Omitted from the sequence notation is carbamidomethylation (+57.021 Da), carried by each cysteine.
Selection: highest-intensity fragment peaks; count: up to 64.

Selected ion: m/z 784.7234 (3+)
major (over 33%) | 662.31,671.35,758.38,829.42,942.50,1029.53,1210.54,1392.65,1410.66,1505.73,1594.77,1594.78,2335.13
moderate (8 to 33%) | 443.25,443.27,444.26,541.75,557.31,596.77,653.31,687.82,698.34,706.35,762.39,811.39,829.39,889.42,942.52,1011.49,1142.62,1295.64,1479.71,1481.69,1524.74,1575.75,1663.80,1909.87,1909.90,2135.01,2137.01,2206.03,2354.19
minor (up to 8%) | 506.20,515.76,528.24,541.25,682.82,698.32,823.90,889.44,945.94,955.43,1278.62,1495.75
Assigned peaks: 443.27 (y4); 557.31 (y5); 671.35 (y6); 758.38 (y7); 829.42 (y8); 942.50 (y9); 1029.53 (y10); 1142.62 (y11); 823.90 (y15^2); 706.35 (b6); 541.25 (b9^2); 1210.54 (b10); 662.31 (b11^2); 1410.66 (b12); 1594.77 (b14); 1909.90 (b17); 955.43 (b17^2); 2135.01 (b19); 2206.03 (b20); 596.77 (b10-H2O^2); 653.31 (b11-H2O^2); 1392.65 (b12-H2O); 1505.73 (b13-H2O); 1663.80 (b15-H2O); 889.42 (b16-H2O^2)
Top hit: LRDGYTPDYEISLASNNPQAK [very strong]
Molecular formula: C102H158N28O36
Theoretical neutral mass: 2351.1394 Da
Precursor error: +3.8 ppm
Backbone bonds with an ion: 12 of 20
Source protein: Tail fiber protein (A0A6M4B7C7)
Order taken from the database: L1-T6, P7-Y9, P18-Q19

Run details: Digestion of the proteins employed trypsin. Source instrument: timsTOF HT.